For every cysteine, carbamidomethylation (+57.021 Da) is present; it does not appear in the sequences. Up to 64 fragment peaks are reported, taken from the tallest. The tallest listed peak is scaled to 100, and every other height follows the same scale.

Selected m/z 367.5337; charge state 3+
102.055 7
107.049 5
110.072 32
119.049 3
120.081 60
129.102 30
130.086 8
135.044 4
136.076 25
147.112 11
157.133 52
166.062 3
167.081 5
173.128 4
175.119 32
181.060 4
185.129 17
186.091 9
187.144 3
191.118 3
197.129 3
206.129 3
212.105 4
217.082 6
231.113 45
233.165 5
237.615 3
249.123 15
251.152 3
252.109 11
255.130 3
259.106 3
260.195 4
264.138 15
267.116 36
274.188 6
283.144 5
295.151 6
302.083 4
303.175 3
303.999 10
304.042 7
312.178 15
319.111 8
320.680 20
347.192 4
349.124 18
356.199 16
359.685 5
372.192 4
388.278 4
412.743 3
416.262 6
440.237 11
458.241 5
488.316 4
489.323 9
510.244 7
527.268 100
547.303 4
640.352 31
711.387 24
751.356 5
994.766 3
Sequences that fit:
1. EFIALSQHR [99%]
PTMs: none
Monoisotopic mass: 1099.5774 Da
Intensity explained: 58%
Backbone bonds with an ion: 7 of 8
Species: Helicobacter cinaedi
Measured neutral mass: 1099.579 Da
Fragment ions:
102.055,a(1)
110.072,imm(H)
120.081,imm(F)
157.133,internal IA-CO
175.119,y(1)
185.129,internal IA
212.105,y(3)-NH3^2
249.123,a(2)
255.130,y(4)-H2O^2
259.106,b(2)-H2O
264.138,y(4)^2
295.151,y(2)-NH3
312.178,y(2)
320.680,y(5)^2
347.192,y(6)-H2O^2
356.199,y(6)^2
372.192,b(3)-H2O
412.743,y(7)^2
440.237,y(3)
510.244,y(4)-NH3
527.268,y(4)
640.352,y(5)
711.387,y(6)

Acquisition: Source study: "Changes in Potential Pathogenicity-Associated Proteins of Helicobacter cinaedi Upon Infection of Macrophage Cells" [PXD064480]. Sampled organism(s): Helicobacter cinaedi CCUG 18818 = ATCC BAA-847. Experimental condition: strain: ATCC BAA-847. The digest was prepared with trypsin. Spectra from Q Exactive HF.